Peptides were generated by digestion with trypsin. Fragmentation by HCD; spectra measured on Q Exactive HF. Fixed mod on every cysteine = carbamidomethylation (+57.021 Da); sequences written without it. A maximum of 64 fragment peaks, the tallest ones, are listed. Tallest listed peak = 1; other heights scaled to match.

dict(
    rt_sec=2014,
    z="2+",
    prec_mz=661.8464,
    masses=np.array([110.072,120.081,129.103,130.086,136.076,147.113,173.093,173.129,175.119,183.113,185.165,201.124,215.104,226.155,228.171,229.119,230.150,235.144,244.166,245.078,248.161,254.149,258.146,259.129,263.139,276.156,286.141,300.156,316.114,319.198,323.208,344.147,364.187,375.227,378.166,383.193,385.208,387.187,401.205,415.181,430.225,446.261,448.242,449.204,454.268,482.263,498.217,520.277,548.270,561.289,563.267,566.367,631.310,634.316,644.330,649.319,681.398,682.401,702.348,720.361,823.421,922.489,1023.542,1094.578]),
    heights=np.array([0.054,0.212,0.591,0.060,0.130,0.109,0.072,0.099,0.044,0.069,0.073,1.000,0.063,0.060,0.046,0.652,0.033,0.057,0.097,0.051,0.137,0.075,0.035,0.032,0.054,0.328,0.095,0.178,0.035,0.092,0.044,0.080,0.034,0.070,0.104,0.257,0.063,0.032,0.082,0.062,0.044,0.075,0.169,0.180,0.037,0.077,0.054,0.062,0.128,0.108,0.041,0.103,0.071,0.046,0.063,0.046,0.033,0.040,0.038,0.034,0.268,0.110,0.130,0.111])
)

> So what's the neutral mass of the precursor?
Neutral mass = 2 × (m/z − 1.00728) = 1321.678 Da.

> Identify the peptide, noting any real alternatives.
1) DLATVYVDAVKE, probability 0.99

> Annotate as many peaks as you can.
136.076 is imm. Y | 173.093 is int AT | 201.124 is a2 | 215.104 is int VD | 228.171 is int VK | 229.119 is b2 | 235.144 is int VY-CO | 258.146 is y2-H2O | 259.129 is y2-NH3 | 263.139 is int VY | 276.156 is y2 | 286.141 is int VDA | 300.156 is b3 | 364.187 is int TVY | 375.227 is y3 | 378.166 is int YVD | 383.193 is b4-H2O | 385.208 is int VDAV | 401.205 is b4 | 446.261 is y4 | 449.204 is int YVDA | 482.263 is b5-H2O | 561.289 is y5 | 823.421 is y7 | 922.489 is y8 | 1023.542 is y9 | 1094.578 is y10

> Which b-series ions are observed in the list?
b2, b3 and b4.

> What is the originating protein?
Apolipoprotein A-I (APOA1, A0A452S0P0, Ursus americanus), residues 36 to 47 (other genes whose proteins hold it: 1).

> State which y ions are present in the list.
y2, y3, y4, y5, y7, y8, y9 and y10.